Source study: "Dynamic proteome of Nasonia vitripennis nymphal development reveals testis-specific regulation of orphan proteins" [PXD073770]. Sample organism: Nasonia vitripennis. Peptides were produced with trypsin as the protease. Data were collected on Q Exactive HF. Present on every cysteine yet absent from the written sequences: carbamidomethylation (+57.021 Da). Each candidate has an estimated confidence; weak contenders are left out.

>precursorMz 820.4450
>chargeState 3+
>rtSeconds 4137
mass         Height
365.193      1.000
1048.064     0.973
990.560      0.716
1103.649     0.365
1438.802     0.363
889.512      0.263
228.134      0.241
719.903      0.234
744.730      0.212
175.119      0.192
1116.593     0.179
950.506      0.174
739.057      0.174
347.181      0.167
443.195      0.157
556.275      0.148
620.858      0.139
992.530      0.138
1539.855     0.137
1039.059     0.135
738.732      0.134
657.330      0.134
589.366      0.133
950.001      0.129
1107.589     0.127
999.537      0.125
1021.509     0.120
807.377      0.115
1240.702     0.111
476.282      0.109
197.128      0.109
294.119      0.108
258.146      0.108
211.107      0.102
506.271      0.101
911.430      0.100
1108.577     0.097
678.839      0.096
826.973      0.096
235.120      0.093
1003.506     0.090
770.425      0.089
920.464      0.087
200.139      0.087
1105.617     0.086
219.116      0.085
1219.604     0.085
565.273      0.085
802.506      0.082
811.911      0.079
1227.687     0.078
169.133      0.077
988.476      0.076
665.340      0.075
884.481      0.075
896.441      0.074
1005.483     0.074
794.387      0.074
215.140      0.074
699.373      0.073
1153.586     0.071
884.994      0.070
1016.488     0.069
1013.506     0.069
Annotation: 175.119 (y1 +R); 476.282 (y4 +STL); 589.366 (y5 +I); 889.512 (y8 +SNV); 990.560 (y9 +T); 1103.649 (y10 +L); 1240.702 (y11 +H); 620.858 (y11^2); 1438.802 (y13 +PT); 719.903 (y13^2); 1539.855 (y14 +T); 770.425 (y14^2); 826.973 (y15^2 +I); 884.481 (y16^2 +D); 950.001 (y17^2 +M); 999.537 (y18^2 +V); 1048.064 (y19^2 +P); 1116.593 (y20^2 +H); 744.730 (y20^3); 228.134 (b2 +VQ); 365.193 (b3 +H); 807.377 (b7); 920.464 (b8 +I); 1021.509 (b9 +T); 1219.604 (b11 +PT); 678.839 (b12^2 +H); 992.530 (b18^2); 1039.059 (y19-H2O^2); 1107.589 (y20-H2O^2); 211.107 (b2-NH3); 347.181 (b3-H2O); 1003.506 (b9-H2O); 200.139 (a2); 169.133 (int PV-CO); 197.128 (int PV); 215.140 (int IT); 235.120 (int HP); 443.195 (int PVMD); 556.275 (int PVMDI); 657.330 (int PVMDIT); 950.506 (y17^2+i)
Call: VQHPVMDITPTHLTSNVISTLR [strong]
Mods: none | Molecular formula: C107H179N31O33S | Precursor mass error: +5.3 ppm | Explained intensity: 80% | Backbone bonds with an ion: 15 of 21 | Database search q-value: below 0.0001 | From protein: GMP synthase (glutamine-hydrolyzing) (A0A7M7QSJ6) | Location: 609-630 | Organism: Nasonia vitripennis | Residues the ladder does not order: V1-Q2, P10-T11, S15-V17, S19-L21